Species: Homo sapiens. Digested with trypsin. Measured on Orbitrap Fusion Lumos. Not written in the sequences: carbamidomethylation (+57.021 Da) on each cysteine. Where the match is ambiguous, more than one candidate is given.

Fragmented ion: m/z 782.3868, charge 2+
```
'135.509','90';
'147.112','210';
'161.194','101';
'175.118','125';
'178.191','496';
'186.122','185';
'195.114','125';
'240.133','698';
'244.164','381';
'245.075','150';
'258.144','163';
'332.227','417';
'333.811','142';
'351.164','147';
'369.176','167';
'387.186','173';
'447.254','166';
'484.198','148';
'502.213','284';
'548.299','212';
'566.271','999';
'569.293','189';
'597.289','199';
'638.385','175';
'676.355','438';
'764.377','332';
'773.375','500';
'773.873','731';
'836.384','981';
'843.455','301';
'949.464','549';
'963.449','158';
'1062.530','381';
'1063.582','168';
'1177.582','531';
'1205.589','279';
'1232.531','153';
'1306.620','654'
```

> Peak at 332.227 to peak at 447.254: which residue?
Observed 115.027, residue mass 115.027, matched to aspartate (D).

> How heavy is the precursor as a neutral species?
(m/z − 1.00728) × 2 = 1562.759 Da.

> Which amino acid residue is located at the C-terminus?
Lysine, K.

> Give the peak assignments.
147.112 is y1; 186.122 is internal GK; 240.133 is b2-H2O; 245.075 is internal ED; 258.144 is b2; 332.227 is y3; 369.176 is b3-H2O; 387.186 is b3; 447.254 is y4; 484.198 is b4-H2O; 502.213 is b4; 548.299 is y5; 597.289 is b5-H2O; 676.355 is y7; 773.375 is prec-H2O(2+); 773.873 is prec-NH3(2+); 836.384 is y8; 949.464 is y9; 1177.582 is y11; 1232.531 is b11; 1306.620 is y12

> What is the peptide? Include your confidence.
EKEDLLCGATDGKK, 99%

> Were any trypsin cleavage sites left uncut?
2 in total, after K2 and K13.

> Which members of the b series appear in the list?
b2, b3, b4 and b11.

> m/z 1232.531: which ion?
The peak at m/z 1232.531 is assigned to b11, which represents the first 11 residues (EKEDLLCGATD), charge 1+.